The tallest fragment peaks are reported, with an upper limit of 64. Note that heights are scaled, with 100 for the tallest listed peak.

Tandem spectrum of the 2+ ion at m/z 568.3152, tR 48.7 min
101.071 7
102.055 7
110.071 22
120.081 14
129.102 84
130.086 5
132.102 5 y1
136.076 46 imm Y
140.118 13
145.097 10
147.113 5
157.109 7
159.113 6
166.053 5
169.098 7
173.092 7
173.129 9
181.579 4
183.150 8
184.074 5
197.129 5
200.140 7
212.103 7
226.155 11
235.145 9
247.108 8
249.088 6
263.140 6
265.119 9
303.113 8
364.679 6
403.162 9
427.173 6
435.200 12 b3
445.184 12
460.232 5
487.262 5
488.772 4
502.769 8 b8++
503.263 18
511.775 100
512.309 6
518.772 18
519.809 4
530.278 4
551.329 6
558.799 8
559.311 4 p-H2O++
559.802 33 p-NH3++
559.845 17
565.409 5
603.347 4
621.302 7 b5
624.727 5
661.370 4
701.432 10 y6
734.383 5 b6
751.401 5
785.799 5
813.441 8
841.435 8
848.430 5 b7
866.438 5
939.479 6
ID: RYDSVINRL (near certain)
PTMs: none | Theoretical neutral mass: 1134.6146 Da | Precursor mass error: +1.1 ppm | Intensity explained: 19% | Cleavages seen: 5 of 8 | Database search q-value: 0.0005 | From protein: Pre-mRNA cleavage complex 2 protein Pcf11 (PCF11, O94913) | Residues: 1329-1337 | Measured neutral mass: 1134.616 Da

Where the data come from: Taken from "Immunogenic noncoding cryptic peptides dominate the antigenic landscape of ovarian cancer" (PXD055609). The sample under study is from Homo sapiens. The sample: clinical group: metastatic ovarian cancer; extract: HLA class I immunopeptidome. Keep in mind that nobody digested this sample with a protease before measuring it. Note that the data were acquired on Orbitrap Eclipse with HCD fragmentation.